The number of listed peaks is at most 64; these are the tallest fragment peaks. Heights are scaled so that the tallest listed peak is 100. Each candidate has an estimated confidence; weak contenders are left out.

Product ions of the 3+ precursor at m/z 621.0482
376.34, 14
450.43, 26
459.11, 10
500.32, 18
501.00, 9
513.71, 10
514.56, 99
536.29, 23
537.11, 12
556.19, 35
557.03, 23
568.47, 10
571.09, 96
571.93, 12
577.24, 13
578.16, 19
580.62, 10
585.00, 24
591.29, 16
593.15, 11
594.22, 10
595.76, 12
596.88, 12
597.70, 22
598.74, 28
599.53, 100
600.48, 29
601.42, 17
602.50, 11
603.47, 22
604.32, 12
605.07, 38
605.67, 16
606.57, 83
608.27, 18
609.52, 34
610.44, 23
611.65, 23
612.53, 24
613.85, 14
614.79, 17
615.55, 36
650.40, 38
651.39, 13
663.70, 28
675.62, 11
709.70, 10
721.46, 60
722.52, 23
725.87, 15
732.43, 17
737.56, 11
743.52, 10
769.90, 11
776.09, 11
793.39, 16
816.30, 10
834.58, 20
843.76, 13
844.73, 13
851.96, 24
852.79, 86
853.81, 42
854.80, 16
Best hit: [TMT6plex]-K[TMT6plex]LAQQIANC[Carbamidomethyl]K[TMT6plex] - high, 99%
Mods: a TMT 6/10/11-plex tag on the N-terminus, a TMT 6/10/11-plex tag on K1, carbamidomethylation on C9 and a TMT 6/10/11-plex tag on K10
Formula: C73[13C]12H148N19[15N]3O21S
Source protein: E3 ubiquitin-protein ligase Midline-1 (MID1, O15344)
Residues: 294-303
Measured neutral mass: 1860.123 Da
Peak labels:
| m/z | ion |
|---|---|
| 376.34 | y1 |
| 536.29 | y2 |
| 650.40 | y3 |
| 721.46 | y4 |
| 834.58 | y5 |
| 514.56 | b5²⁺ |
| 571.09 | b6²⁺ |
| 606.57 | b7²⁺ |
| 663.70 | b8²⁺ |
| 743.52 | b9²⁺ or a3 |
| 651.39 | y3 isotope |
| 722.52 | y4 isotope |

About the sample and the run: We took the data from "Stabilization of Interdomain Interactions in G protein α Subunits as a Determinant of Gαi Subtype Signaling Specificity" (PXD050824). Organism: Homo sapiens. The peptides come from proteins digested with trypsin. Instrument = Orbitrap Fusion; fragmentation = CID. Fragment m/z values are accurate only to about 0.5.